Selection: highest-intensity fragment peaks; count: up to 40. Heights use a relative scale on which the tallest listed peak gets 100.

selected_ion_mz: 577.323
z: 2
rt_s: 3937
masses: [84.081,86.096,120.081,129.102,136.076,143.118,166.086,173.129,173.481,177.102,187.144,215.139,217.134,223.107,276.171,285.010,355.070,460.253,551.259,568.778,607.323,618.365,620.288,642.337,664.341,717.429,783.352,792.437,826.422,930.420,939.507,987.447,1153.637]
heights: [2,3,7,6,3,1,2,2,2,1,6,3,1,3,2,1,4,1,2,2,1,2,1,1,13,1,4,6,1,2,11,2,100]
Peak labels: immonium K-NH3 = 84.081 | immonium L/I = 86.096 | immonium F = 120.081 | a2 = 187.144 | b2 = 215.139 | y4 = 460.253 | y5 = 607.323 | y6 = 664.341 | y7 = 792.437 | y8 = 939.507 | p = 1153.637
Candidates:
- TLFKGFGDRL - almost certain, 99%
Mods: none
Formula: C54H84N14O14
Intensity explained: 77%
Bond coverage: 5 of 9
Neutral mass: 1152.631 Da

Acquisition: The specimen is from Homo sapiens. The sample: run type: fraction series; strain: SK-N-MC expressing HLA-A*02:01; material: cells; health: Ewing sarcoma; treatment: untreated; extract: HLA class I peptides (bb7.2 immunoprecipitation); fraction: 7. The workflow contained no protease digestion step. Tandem mass spectra were obtained on Orbitrap Fusion.